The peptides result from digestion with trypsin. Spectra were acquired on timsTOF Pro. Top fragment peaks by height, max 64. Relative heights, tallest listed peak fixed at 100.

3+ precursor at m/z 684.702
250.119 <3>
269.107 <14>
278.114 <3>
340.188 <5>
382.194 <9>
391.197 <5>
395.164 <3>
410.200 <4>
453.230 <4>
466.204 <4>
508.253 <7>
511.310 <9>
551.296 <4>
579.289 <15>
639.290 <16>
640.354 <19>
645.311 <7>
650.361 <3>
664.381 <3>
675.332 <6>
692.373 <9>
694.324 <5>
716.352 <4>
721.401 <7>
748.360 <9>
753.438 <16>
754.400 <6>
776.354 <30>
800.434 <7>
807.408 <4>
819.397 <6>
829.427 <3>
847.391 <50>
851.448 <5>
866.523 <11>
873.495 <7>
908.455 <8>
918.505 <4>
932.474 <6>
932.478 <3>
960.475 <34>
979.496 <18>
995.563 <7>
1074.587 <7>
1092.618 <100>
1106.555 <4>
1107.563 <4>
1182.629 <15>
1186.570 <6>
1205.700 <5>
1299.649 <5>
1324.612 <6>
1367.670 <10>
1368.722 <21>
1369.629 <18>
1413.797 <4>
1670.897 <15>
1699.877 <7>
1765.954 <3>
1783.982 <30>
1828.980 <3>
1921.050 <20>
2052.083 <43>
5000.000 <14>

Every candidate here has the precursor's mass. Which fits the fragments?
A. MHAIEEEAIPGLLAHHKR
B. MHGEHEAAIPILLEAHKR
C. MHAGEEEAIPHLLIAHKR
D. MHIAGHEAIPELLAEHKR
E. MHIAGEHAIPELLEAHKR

E fits best.

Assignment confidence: confident
Peak annotations: {"511.310": "y4", "640.354": "y5", "753.438": "y6", "866.523": "y7", "995.563": "y8", "1092.618": "y9", "1205.700": "y10", "1413.797": "y12", "800.434": "y14++", "1670.897": "y15", "1783.982": "y16", "1921.050": "y17", "269.107": "b2", "382.194": "b3", "453.230": "b4", "639.290": "b6", "776.354": "b7", "847.391": "b8", "960.475": "b9", "1186.570": "b11", "1299.649": "b12", "748.360": "a7", "819.397": "a8", "932.478": "a9", "2052.083": "precursor", "340.188": "internal IPE"}